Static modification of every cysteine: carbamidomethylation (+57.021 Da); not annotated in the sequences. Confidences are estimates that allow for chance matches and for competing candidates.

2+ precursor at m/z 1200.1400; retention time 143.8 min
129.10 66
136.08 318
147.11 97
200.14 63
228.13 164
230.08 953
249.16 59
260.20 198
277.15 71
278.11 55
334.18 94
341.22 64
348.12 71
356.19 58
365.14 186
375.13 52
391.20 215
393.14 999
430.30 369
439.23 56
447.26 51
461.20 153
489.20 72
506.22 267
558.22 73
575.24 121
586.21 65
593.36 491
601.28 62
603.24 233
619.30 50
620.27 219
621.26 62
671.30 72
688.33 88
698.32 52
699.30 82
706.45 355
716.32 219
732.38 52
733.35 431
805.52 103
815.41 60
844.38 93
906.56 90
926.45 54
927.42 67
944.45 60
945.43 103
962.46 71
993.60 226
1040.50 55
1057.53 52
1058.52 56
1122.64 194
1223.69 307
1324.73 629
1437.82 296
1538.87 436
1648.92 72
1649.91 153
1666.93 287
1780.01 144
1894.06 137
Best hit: DNYLNLQTLTTESTVIYGIIK
Certainty: 0.99
PTMs: none; Molecular formula: C108H175N25O36; Theoretical neutral mass: 2398.2632 Da; Precursor mass error: +1.0 ppm; Matched intensity: 88%; Cleavages seen: 18 of 20; From protein: carboxylesterase (5566114, A0A6I8TLM8); Location: 420-440; Order taken from the database: D1-N2, G18-I19
Matched peaks: y1-H2O 129.10, immonium Y 136.08, y1 147.11, int(LN-CO) 200.14, int(LN) 228.13, b2 230.08, int(YL-CO) 249.16, y2 260.20, int(YL) 277.15, int(NY) 278.11, int(IYG) 334.18, int(LNL) 341.22, int(NLQ) 356.19, a3 365.14, b3-H2O 375.13, int(NYL) 391.20, b3 393.14, y4 430.30, int(IYGI) 447.26, b4-NH3 489.20, b4 506.22, y5 593.36, b5-NH3 603.24, b5 620.27, y6 706.45, b6-NH3 716.32, b6 733.35, y7 805.52, b7-NH3 844.38, y8 906.56, b8-H2O 944.45, b8-NH3 945.43, b8 962.46, y9 993.60, b9-H2O 1057.53, b9-NH3 1058.52, y10 1122.64, y11 1223.69, y12 1324.73, y13 1437.82, y14 1538.87, y15-H2O 1648.92, y15-NH3 1649.91, y15 1666.93, y16 1780.01, y17 1894.06

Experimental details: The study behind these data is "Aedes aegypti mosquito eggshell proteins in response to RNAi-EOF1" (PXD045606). The biological source of the sample is Aedes aegypti aegypti. Eggshells enriched by Dounce homogenization and filtration, extracted in 6 M guanidine HCl, ethanol precipitated, run 1 cm into SDS-PAGE gel, in-gel trypsin/LysC digestion, Q Exactive Plus nanoESI LC-MS/MS. Enzyme: trypsin. Note that the instrument was Q Exactive Plus.